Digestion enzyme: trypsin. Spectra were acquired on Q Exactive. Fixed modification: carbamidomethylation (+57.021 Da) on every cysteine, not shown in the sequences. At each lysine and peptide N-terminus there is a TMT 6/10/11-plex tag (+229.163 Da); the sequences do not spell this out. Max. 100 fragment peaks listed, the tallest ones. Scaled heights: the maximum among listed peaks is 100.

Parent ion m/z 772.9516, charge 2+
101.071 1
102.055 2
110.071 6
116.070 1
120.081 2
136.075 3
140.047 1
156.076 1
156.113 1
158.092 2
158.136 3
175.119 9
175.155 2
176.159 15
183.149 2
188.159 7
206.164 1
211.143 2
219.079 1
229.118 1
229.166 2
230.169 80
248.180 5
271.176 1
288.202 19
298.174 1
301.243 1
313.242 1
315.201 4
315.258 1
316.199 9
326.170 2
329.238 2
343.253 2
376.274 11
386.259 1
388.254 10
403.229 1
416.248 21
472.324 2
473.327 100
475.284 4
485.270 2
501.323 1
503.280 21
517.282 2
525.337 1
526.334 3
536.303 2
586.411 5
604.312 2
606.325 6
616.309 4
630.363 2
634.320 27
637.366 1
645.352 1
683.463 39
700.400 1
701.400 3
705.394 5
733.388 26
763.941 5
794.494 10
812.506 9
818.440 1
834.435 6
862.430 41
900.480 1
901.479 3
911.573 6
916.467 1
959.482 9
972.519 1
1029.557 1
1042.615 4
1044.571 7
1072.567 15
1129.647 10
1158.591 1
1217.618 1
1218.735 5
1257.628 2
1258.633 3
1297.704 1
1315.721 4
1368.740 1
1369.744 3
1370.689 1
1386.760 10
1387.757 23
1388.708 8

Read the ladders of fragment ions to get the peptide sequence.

The precursor's neutral mass is 1543.889 Da, given m/z 772.9516 and charge 2+.

y ions: C-terminus first, starting mass water plus a proton (19.018):
y1 376.274: +357.256 = K(+229.16)
y2 473.327: +97.053 = P
y3 586.411: +113.084 = L/I
y4 683.463: +97.052 = P
y5 812.506: +129.043 = E
y6 911.573: +99.067 = V
y7 1042.615: +131.042 = M
y8 1129.647: +87.032 = S
What remains between the final y ion and the whole peptide (MH+)? 415.25 = W with the terminal +229.16

We read the b series from the N-terminus, starting from a proton (1.007):
b1 416.248: +415.241 = W with the terminal +229.16
b2 503.280: +87.032 = S
b3 634.320: +131.040 = M
b4 733.388: +99.068 = V
b5 862.430: +129.042 = E
b6 959.482: +97.052 = P
b7 1072.567: +113.085 = L/I
From the last b ion to the whole peptide (MH+, less water): 454.32 = a mass that would fit K(+229.16) + P

Sequence matched: WSMVEPLPK (theoretical mass 1543.884 Da). The ladders do not distinguish L from I.

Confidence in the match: confident, 99%
Explained peaks: {"y(1)": 376.274, "y(2)": 473.327, "y(3)": 586.411, "y(4)": 683.463, "y(5)": 812.506, "y(6)": 911.573, "y(7)": 1042.615, "y(8)": 1129.647, "b(1)": 416.248, "b(2)": 503.280, "b(3)": 634.320, "b(4)": 733.388, "b(5)": 862.430, "b(6)": 959.482, "b(7)": 1072.567, "y(5)-H2O": 794.494, "b(2)-H2O": 485.270, "b(3)-H2O": 616.309, "a(1)": 388.254, "a(2)": 475.284, "a(3)": 606.325, "a(4)": 705.394, "a(5)": 834.435, "a(7)": 1044.571, "p-H2O^2+": 763.941, "int PL-CO": 183.149, "int PL": 211.143, "int SM": 219.079, "int VE": 229.118, "int VEP": 326.170, "imm E": 102.055, "whole tag": 230.169}